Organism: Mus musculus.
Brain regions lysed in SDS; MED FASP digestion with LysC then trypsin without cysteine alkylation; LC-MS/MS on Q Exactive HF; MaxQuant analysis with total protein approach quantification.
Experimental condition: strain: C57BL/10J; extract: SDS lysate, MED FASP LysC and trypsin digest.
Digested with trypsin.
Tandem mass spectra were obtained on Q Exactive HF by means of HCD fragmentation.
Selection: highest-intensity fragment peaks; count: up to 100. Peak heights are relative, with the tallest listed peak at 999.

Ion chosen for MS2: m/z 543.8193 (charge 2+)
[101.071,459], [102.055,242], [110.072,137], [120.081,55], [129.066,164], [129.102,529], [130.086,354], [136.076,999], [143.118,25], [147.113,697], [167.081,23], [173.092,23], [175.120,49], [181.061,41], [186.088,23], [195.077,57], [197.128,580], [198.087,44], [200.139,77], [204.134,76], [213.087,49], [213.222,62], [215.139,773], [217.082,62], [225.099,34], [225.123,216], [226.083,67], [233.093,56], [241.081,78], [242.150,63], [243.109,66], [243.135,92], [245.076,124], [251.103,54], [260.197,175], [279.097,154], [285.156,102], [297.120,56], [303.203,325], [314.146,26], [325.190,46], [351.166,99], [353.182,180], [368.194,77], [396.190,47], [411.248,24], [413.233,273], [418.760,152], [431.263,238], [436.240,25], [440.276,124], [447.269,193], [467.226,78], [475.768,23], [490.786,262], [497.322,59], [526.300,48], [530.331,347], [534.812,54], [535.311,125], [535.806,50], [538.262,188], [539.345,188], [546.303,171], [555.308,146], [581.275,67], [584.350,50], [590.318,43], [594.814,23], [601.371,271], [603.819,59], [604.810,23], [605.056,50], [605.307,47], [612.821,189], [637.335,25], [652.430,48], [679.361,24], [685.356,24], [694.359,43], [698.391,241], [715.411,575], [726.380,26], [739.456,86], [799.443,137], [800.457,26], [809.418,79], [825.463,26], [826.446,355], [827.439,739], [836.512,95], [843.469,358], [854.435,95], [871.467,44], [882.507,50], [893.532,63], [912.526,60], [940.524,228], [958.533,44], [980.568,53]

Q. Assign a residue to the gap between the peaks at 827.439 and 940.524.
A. They sit 113.085 apart, and that matches leucine or isoleucine (L/I) (residue mass 113.084).

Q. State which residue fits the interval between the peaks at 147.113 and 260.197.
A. The two peaks differ by 113.084; this matches leucine or isoleucine (L/I), residue mass 113.084.

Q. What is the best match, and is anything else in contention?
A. NRLLSNELK (0.95)

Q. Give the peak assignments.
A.
- y1, 147.113
- y2, 260.197
- y5, 590.318
- b4, 497.322
- b5, 584.350
- b6, 698.391
- b7, 827.439
- b8, 940.524
- y1-H2O, 129.102
- y1-NH3, 130.086
- y4-H2O(2+), 243.135
- y7-NH3, 799.443
- b7-H2O, 809.418
- a8, 912.526
- parent-H2O(2+), 534.812
- parent-NH3(2+), 535.311
- E immonium, 102.055
Likely co-fragmented peptide: EIQNAVQGVK, 2+, precursor 543.30. Ions: y3 303.203, y4 431.263, y5 530.331, y6 601.371, y7 715.411, y8 843.469